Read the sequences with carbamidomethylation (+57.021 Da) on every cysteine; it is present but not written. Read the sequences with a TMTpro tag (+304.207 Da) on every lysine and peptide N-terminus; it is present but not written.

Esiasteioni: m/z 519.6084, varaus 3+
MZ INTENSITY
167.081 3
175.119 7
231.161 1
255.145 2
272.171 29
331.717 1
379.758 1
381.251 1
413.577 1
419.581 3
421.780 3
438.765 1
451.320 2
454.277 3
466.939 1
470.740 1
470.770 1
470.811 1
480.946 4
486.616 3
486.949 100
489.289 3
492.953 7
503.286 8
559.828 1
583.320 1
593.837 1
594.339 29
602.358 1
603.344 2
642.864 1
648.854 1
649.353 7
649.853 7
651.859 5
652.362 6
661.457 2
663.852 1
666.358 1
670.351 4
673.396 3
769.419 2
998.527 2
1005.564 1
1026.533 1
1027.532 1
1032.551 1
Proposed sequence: RASAVSELS(ph)PR
Match confidence: 99%
Modified residues: phosphorylation on S9; Formula: C56[13C]7H111N18[15N]2O23P; Calculated mass: 1555.8044 Da; Error: -0.7 ppm; Matched intensity: 73%; Bonds covered: 6 of 10; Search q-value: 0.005; Protein's organism: Homo sapiens; Cleavage: one end was not made by the enzyme
Peak labels: y1 = 175.119 | b1++ = 231.161 | y2-NH3 = 255.145 | y2 = 272.171 | b6++ = 438.765 | y4-H3PO4 = 454.277 | parent-H3PO4+++ = 486.949 | b7++ = 503.286 | b8++ = 559.828 | y5-H3PO4 = 583.320 | b9-H3PO4++ = 594.339 | b3-NH3 = 602.358 | b10-H3PO4++ = 642.864 | y6-H3PO4 = 670.351 | b4-NH3 = 673.396 | y7-H3PO4 = 769.419 | y10-H3PO4 = 998.527 | b7 = 1005.564

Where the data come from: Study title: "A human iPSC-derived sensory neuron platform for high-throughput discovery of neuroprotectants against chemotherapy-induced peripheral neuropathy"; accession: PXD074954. Origin (species): Homo sapiens. Experimental condition: run type: fraction series; extract: Fe-NTA phosphopeptide enrichment; fraction: 11. Proteins were subjected to digestion with trypsin. The mass spectrometer used was Orbitrap Ascend, with HCD as the fragmentation method.